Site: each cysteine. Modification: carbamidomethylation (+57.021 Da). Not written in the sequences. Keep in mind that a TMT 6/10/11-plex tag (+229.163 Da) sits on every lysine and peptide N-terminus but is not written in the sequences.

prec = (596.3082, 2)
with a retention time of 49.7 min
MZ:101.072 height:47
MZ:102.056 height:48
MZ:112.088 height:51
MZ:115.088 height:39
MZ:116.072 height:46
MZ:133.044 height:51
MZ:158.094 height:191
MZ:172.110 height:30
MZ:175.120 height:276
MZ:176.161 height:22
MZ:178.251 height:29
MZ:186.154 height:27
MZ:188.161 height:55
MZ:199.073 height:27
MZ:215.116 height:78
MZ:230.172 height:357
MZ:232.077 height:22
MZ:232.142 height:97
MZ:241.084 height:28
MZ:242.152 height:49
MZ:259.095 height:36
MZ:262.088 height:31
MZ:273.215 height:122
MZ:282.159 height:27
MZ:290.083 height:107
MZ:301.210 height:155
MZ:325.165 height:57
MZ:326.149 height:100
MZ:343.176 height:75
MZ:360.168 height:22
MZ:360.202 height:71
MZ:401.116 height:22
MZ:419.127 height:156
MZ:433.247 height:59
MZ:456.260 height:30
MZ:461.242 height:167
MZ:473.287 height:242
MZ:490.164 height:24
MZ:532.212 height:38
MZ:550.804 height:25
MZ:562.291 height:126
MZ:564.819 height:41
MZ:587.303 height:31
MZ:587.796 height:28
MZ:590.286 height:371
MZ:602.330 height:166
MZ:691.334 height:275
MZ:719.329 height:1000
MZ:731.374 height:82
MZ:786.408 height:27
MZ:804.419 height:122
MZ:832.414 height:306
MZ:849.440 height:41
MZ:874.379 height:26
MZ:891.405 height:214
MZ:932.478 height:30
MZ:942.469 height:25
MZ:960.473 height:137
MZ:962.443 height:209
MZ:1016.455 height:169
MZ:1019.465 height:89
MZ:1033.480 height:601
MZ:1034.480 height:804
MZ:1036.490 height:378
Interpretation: ACEEIQGR
How sure: almost certain
Next best: none in contention
Modifications: only the fixed ones | Theoretical neutral mass: 1190.5917 Da | Precursor error: +8.5 ppm | Explained intensity: 65% | Bonds covered: 7 of 7 | Protein match: Formate dehydrogenase, alpha subunit (Dhaf_1398, B8FNS9) | Residues: 157-164 | Species: Desulfitobacterium hafniense | Observed mass: 1190.602 Da
Annotated peaks: imm Q at 101.072; imm E at 102.056; imm R-NH3 at 112.088; imm C(cam) at 133.044; y1-NH3 at 158.094; y1 at 175.120; y2-NH3 at 215.116; intact tag at 230.172; y2 at 232.142; int EE-H2O at 241.084; int IQ at 242.152; int EE at 259.095; int CE-CO at 262.088; a1 at 273.215; int CE at 290.083; b1 at 301.210; y3-NH3 at 343.176; y3 at 360.202; int CEE-H2O at 401.116; int CEE at 419.127; a2 at 433.247; y4-NH3 at 456.260; b2 at 461.242; y4 at 473.287; int CEEI at 532.212; a3 at 562.291; precursor-H2O^2+ at 587.303; precursor-NH3^2+ at 587.796; b3 at 590.286; y5 at 602.330; a4 at 691.334; b4 at 719.329; y6 at 731.374; a5 at 804.419; b5 at 832.414; y7-NH3 at 874.379; y7 at 891.405; a6 at 932.478; b6-H2O at 942.469; b6 at 960.473

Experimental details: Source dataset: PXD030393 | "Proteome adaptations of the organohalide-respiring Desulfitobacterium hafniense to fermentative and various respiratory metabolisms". The sample material stems from Desulfitobacterium hafniense DCB-2. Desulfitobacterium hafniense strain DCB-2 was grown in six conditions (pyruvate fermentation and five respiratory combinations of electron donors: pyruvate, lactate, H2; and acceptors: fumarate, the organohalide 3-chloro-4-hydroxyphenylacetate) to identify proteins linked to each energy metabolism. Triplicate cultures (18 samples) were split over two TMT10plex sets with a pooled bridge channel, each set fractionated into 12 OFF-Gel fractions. The sample: strain: DCB-2; material: cells; extract: OFF-Gel peptide fraction; fraction: 02. Digested with trypsin. Instrument: Orbitrap Fusion Lumos, HCD.